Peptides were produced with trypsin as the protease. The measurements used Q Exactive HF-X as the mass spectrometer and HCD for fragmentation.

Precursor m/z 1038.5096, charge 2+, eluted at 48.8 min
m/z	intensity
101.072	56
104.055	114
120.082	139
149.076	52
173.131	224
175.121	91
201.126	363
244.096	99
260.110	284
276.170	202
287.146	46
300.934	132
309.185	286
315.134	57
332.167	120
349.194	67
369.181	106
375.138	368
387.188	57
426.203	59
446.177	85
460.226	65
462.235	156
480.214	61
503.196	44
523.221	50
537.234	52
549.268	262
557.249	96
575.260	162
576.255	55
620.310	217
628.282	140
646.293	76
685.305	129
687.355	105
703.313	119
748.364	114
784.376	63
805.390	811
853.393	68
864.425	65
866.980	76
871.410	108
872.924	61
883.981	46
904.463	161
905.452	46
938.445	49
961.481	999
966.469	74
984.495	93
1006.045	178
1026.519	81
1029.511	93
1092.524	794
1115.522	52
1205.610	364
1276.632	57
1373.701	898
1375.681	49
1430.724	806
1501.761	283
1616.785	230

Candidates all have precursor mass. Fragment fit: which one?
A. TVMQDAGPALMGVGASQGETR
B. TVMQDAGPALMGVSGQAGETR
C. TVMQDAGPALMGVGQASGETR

Selected: C, TVMQDAGPALMGVGQASGETR. Matched b and y ions per candidate: 26 for A, 25 for B and 28 for C.

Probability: 99%
Fragment matches:
Imm-Q: 101.072
Imm-M: 104.055
a2: 173.131
y1: 175.121
b2: 201.126
QD internal: 244.096
MQ internal: 260.110
y2: 276.170
QDA internal: 315.134
b3: 332.167
MQD internal: 375.138
MQDA internal: 446.177
b4: 460.226
y4: 462.235
y5: 549.268
b5-H2O: 557.249
b5: 575.260
y6: 620.310
b6-H2O: 628.282
b6: 646.293
b7-H2O: 685.305
y14 2+: 687.355
b7: 703.313
y7: 748.364
y8: 805.390
b9-H2O: 853.393
y18-NH3 2+: 864.425
b9: 871.410
y18 2+: 872.924
y9: 904.463
y19 2+: 938.445
y10: 961.481
b10-H2O: 966.469
b10: 984.495
prec-H2O 2+: 1029.511
y11: 1092.524
b11: 1115.522
y12: 1205.610
y13: 1276.632
y14: 1373.701
y15: 1430.724
y16: 1501.761
y17: 1616.785